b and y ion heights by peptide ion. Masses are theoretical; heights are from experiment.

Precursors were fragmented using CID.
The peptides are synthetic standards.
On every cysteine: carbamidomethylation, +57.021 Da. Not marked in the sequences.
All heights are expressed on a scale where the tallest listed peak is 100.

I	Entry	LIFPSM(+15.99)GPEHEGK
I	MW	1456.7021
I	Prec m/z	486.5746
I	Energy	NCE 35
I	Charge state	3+
227.175 (8) b2
374.244 (2) b3
542.740 (10) y10^2
616.274 (100) y11^2
672.816 (3) y12^2

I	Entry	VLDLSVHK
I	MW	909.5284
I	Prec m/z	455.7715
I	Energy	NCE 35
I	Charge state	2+
147.113 (25) y1
213.160 (17) b2
328.187 (17) b3
349.695 (33) y6^2
406.237 (100) y7^2
470.272 (8) y4
583.356 (17) y5
698.383 (83) y6

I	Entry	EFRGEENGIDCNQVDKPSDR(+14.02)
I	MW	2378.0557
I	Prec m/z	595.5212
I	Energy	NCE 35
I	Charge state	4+
366.188 (2) y6^2
411.528 (1) y10^3
449.870 (8) y11^3
460.199 (2) b8^2
479.751 (1) y8^2
487.565 (6) y12^3
488.246 (3) y4
490.241 (1) b4
506.572 (3) y13^3
516.741 (7) b9^2
536.773 (3) y9^2
544.586 (5) y14^3
574.254 (5) b10^2
587.600 (1) y15^3
616.341 (7) y5
619.283 (1) b5
674.302 (100) y11^2
730.844 (7) y12^2
731.368 (5) y6
748.326 (1) b6
759.354 (7) y13^2
816.376 (2) y14^2
862.369 (2) b7
919.390 (4) b8

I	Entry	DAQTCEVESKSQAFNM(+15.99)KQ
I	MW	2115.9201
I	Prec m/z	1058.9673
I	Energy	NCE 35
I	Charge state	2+
416.178 (8) b4
422.207 (7) y3
536.250 (22) y4
576.208 (3) b5
618.264 (3) b11^2
682.293 (1) b12^2
683.318 (23) y5
705.251 (14) b6
706.846 (3) y12^2
717.812 (3) b13^2
754.355 (26) y6
771.367 (3) y13^2
791.346 (3) b14^2
804.319 (26) b7
848.368 (5) b15^2
851.382 (15) y14^2
882.414 (8) y7
901.906 (30) y15^2
921.885 (16) b16^2
933.362 (37) b8
965.935 (14) y16^2
969.446 (93) y8
985.933 (10) b17^2
1001.454 (100) y17^2
1020.394 (25) b9
1097.541 (14) y9
1148.489 (8) b10
1184.573 (62) y10
1235.521 (19) b11
1313.615 (37) y11
1363.579 (29) b12
1412.684 (22) y12
1434.617 (25) b13
1541.726 (8) y13
1581.685 (25) b14
1695.728 (15) b15
1701.757 (4) y14
1802.805 (3) y15
1842.763 (5) b16

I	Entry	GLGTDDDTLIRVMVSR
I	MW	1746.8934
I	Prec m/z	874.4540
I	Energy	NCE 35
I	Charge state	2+
262.151 (1) y2
361.219 (1) y3
444.209 (2) b5
487.302 (4) y8^2
492.260 (7) y4
537.826 (100) y9^2
559.236 (1) b6
591.328 (13) y5
595.340 (39) y10^2
628.828 (3) b12^2
652.853 (73) y11^2
674.263 (4) b7
694.348 (1) b13^2
710.367 (3) y12^2
743.882 (2) b14^2
747.429 (2) y6
760.891 (5) y13^2
775.310 (1) b8
787.398 (3) b15^2
789.401 (13) y14^2
845.943 (2) y15^2
860.513 (2) y7
1001.479 (1) b10
1074.645 (7) y9
1157.580 (5) b11
1189.672 (5) y10
1256.648 (2) b12
1387.689 (3) b13
1486.757 (4) b14
1573.789 (7) b15

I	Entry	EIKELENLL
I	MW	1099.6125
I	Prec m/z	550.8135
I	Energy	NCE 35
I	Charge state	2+
243.134 (6) b2
245.186 (16) y2
359.229 (17) y3
371.229 (2) b3
428.724 (9) b7^2
485.266 (100) b8^2
488.271 (15) y4
500.271 (5) b4
601.356 (5) y5
613.356 (6) b5
730.398 (3) y6
742.398 (7) b6
856.441 (24) b7
858.493 (13) y7
969.525 (21) b8
971.577 (1) y8

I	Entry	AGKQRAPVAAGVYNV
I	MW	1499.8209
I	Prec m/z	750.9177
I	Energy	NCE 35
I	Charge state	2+
232.129 (2) y2
385.219 (2) b4
395.193 (13) y3
440.262 (2) b9^2
475.780 (4) b10^2
494.261 (1) y4
504.291 (7) b11^2
541.320 (9) b5
551.282 (3) y5
553.825 (47) b12^2
612.358 (22) b6
622.320 (9) y6
635.357 (44) b13^2
686.888 (11) y13^2
692.378 (100) b14^2
693.357 (34) y7
709.410 (2) b7
715.399 (2) y14^2
808.479 (36) b8
879.516 (31) b9
889.478 (14) y9
950.553 (39) b10
960.515 (6) y10
1007.574 (7) b11
1106.643 (49) b12
1116.616 (5) y11
1244.675 (6) y12
1269.706 (7) b13

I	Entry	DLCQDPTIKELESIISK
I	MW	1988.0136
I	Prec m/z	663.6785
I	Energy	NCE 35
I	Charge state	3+
229.118 (4) b2
234.145 (2) y2
347.229 (2) y3
389.149 (10) b3
460.313 (2) y4
517.208 (3) b4
523.808 (9) y9^2
547.345 (7) y5
580.350 (1) y10^2
600.782 (10) b10^2
630.874 (2) y11^2
632.234 (10) b5
657.324 (3) b11^2
676.388 (20) y6
679.401 (36) y12^2
721.845 (3) b12^2
736.914 (25) y13^2
765.361 (2) b13^2
789.472 (5) y7
800.943 (54) y14^2
878.445 (4) b15^2
880.959 (100) y15^2
918.514 (3) y8
921.961 (3) b16^2
943.419 (9) b8
1200.557 (2) b10

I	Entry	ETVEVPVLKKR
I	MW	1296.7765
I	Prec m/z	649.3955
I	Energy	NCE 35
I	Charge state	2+
231.098 (2) b2
303.214 (6) y2
322.234 (2) y5^2
330.166 (3) b3
370.761 (8) y6^2
420.295 (9) y7^2
431.309 (7) y3
459.209 (10) b4
484.816 (8) y8^2
498.292 (3) b9^2
534.350 (16) y9^2
544.393 (8) y4
558.277 (10) b5
562.340 (4) b10^2
584.874 (97) y10^2
643.461 (2) y5
655.330 (2) b6
740.514 (100) y6
754.398 (1) b7
839.583 (18) y7
867.482 (2) b8
968.625 (13) y8
995.577 (1) b9
1067.693 (3) y9
1123.672 (9) b10

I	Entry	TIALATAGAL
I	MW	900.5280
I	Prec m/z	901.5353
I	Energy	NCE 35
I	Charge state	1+
432.245 (4) y5
470.297 (4) b5
503.282 (4) y6
571.345 (4) b6
616.366 (6) y7
642.382 (16) b7
687.404 (8) y8
699.404 (20) b8
770.441 (100) b9

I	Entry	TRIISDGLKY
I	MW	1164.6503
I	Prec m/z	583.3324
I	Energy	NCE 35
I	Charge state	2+
182.081 (2) y1
258.156 (2) b2
310.176 (13) y2
371.240 (1) b3
480.282 (20) y4
484.324 (16) b4
492.795 (4) b9^2
571.356 (2) b5
682.341 (3) y6
686.383 (40) b6
743.405 (10) b7
856.489 (100) b8
908.509 (2) y8
984.584 (8) b9

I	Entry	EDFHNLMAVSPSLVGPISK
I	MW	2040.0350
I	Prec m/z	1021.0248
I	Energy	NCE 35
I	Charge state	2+
444.282 (3) y4
501.303 (18) y5
529.204 (5) b4
600.372 (9) y6
643.247 (10) b5
713.456 (3) y7
756.331 (19) b6
800.488 (2) y8
825.456 (13) y16^2
887.372 (23) b7
897.540 (51) y9
898.990 (32) y17^2
904.456 (2) b17^2
947.972 (1) b18^2
956.503 (3) y18^2
958.409 (20) b8
984.572 (100) y10
1057.477 (51) b9
1083.641 (28) y11
1144.509 (18) b10
1154.678 (39) y12
1285.718 (37) y13
1328.594 (1) b12
1398.802 (15) y14
1441.678 (4) b13
1512.845 (15) y15
1540.746 (15) b14
1597.768 (3) b15
1807.905 (3) b17

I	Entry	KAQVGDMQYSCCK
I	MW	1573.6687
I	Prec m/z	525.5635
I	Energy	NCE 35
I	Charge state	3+
200.139 (4) b2
242.648 (2) b5^2
277.607 (9) y4^2
300.161 (2) b6^2
307.143 (5) y2
328.198 (19) b3
359.138 (39) y5^2
365.681 (7) b7^2
423.168 (17) y6^2
427.266 (24) b4
429.711 (65) b8^2
467.174 (24) y3
484.288 (6) b5
488.688 (16) y7^2
511.242 (63) b9^2
546.201 (9) y8^2
554.206 (85) y4
574.712 (14) y9^2
599.315 (29) b6
624.246 (7) y10^2
634.774 (4) b11^2
688.276 (7) y11^2
714.789 (7) b12^2
717.269 (100) y5
723.794 (3) y12^2
730.355 (25) b7
845.328 (6) y6
858.414 (23) b8
1021.477 (3) b9

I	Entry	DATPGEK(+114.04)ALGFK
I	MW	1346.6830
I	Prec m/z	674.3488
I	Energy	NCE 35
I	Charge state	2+
288.119 (5) b3
351.203 (6) y3
464.287 (3) y4
482.267 (2) y8^2
499.251 (2) b9^2
527.762 (20) b10^2
530.793 (100) y9^2
535.324 (3) y5
571.236 (2) b6
581.317 (20) y10^2
601.296 (1) b11^2
616.835 (6) y11^2
777.462 (4) y6
813.374 (1) b7
906.504 (1) y7
963.526 (2) y8
997.495 (3) b9
1054.516 (1) b10
1060.579 (17) y9
1201.585 (2) b11